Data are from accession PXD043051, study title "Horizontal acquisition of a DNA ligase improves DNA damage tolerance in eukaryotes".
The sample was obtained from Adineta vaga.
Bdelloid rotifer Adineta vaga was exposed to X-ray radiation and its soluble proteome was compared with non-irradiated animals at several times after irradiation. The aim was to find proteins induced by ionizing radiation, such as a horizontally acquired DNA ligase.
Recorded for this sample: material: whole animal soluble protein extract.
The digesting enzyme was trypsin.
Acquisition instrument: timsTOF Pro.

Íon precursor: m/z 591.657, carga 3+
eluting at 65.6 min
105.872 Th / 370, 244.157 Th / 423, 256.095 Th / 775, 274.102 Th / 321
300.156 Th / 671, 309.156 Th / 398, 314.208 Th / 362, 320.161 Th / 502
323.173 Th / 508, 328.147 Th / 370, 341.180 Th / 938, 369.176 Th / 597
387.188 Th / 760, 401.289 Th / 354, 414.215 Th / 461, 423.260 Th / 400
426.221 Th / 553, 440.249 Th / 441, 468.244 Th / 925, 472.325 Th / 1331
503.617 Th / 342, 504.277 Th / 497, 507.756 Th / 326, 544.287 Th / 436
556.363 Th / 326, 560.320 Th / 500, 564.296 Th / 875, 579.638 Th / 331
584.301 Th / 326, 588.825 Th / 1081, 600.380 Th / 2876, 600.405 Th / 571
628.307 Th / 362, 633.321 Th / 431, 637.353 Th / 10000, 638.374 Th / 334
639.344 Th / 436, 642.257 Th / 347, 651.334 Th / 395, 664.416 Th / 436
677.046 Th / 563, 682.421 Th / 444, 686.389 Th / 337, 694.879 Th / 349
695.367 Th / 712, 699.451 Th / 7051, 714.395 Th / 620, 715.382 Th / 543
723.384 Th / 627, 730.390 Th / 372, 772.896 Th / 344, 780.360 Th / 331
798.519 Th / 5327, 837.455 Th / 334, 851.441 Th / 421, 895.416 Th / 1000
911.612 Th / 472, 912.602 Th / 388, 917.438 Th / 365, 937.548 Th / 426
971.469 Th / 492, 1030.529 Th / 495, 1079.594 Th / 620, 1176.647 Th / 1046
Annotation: {"637.353": "y11++", "588.825": "y10++", "1176.647": "y10", "341.180": "int PGSV", "300.156": "int LAD", "723.384": "y5", "1079.594": "y9", "560.320": "y4", "414.215": "int LYH", "423.260": "y3", "730.390": "y13++", "314.208": "b3"}
Candidate: TVLADPPGSVLYHYIK
Est. probability: 0.90
Competing matches: n/a
PTMs: none
Observed mass: 1771.949 Da